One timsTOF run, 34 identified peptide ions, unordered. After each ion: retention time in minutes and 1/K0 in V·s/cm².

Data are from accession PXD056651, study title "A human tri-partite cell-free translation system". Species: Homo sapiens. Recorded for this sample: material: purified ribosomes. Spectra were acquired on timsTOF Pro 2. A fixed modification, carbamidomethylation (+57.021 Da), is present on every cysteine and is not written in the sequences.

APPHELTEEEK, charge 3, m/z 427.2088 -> 1/K0 0.722, RT 16.6 min
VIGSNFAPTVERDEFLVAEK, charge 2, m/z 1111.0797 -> 1/K0 1.229, RT 78.0 min
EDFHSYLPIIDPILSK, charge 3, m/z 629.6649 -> 1/K0 0.822, RT 103.8 min
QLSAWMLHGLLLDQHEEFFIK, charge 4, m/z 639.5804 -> 1/K0 0.907, RT 103.8 min
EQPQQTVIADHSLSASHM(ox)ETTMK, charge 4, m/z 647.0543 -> 1/K0 0.901, RT 39.6 min
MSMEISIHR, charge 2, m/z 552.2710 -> 1/K0 0.870, RT 46.6 min
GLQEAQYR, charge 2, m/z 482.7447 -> 1/K0 0.797, RT 19.8 min
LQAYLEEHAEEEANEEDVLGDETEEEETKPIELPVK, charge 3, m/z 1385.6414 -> 1/K0 1.204, RT 80.2 min
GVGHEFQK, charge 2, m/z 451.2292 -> 1/K0 0.776, RT 11.0 min
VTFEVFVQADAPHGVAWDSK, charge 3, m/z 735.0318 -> 1/K0 0.910, RT 87.1 min
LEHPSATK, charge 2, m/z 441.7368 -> 1/K0 0.772, RT 9.1 min
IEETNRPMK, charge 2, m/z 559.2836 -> 1/K0 0.849, RT 10.9 min
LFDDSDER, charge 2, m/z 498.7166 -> 1/K0 0.834, RT 27.2 min
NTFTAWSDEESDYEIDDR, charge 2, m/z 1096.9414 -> 1/K0 1.189, RT 72.1 min
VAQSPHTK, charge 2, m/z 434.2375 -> 1/K0 0.757, RT 4.4 min
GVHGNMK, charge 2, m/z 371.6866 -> 1/K0 0.718, RT 2.2 min
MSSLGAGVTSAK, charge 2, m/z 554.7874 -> 1/K0 0.885, RT 31.6 min
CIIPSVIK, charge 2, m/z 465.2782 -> 1/K0 0.862, RT 67.2 min
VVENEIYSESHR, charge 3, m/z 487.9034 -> 1/K0 0.777, RT 26.4 min
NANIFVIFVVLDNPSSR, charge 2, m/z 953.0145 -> 1/K0 1.132, RT 105.3 min
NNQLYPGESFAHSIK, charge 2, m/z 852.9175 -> 1/K0 1.120, RT 53.7 min
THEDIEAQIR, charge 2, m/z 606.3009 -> 1/K0 0.907, RT 25.9 min
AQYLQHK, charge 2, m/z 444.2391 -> 1/K0 0.787, RT 9.7 min
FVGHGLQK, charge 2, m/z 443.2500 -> 1/K0 0.797, RT 14.7 min
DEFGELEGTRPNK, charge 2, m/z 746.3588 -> 1/K0 1.021, RT 41.6 min
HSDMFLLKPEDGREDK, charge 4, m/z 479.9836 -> 1/K0 0.761, RT 41.4 min
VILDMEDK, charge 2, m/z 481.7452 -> 1/K0 0.804, RT 46.4 min
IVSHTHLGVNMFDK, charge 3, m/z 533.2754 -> 1/K0 0.815, RT 46.2 min
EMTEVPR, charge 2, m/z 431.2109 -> 1/K0 0.807, RT 22.3 min
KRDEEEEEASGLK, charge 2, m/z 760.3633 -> 1/K0 0.976, RT 10.8 min
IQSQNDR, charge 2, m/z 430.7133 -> 1/K0 0.751, RT 5.9 min
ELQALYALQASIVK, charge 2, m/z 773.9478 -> 1/K0 1.077, RT 97.3 min
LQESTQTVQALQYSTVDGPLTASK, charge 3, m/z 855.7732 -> 1/K0 1.053, RT 76.6 min
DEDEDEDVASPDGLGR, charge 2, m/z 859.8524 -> 1/K0 1.027, RT 43.3 min